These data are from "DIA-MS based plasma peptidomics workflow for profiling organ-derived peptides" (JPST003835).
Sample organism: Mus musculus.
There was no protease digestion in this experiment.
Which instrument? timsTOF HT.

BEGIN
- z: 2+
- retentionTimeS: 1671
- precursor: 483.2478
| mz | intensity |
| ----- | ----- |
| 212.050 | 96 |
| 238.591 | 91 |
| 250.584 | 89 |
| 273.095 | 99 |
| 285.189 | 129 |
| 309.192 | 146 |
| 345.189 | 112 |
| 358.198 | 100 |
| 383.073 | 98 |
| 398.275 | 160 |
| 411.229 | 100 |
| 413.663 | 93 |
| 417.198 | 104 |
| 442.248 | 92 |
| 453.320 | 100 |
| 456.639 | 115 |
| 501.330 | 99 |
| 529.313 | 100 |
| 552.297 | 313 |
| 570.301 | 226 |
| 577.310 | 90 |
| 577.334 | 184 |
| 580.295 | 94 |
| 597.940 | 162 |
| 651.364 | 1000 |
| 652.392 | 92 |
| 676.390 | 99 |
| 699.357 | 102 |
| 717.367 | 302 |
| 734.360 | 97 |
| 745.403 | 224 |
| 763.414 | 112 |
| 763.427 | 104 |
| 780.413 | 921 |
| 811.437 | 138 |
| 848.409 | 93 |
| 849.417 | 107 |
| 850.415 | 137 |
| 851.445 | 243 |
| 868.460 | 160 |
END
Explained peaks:
- y4, 552.297
- y5 +V, 651.364
- y6 +E, 780.413
- y7 +A, 851.445
- b6, 570.301
- b7 +F, 717.367
- b8 +M, 848.409
- b7-H2O, 699.357
ID: GGAEVRFMV
Conf.: secure, 99%
Chemical formula: C42H68N12O12S; Monoisotopic mass: 964.4800 Da; Intensity explained: 46%; Bond coverage: 7 of 8; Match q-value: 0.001; Protein match: C-reactive protein (Crp, P14847); Species: Mus musculus; Observed mass: 964.481 Da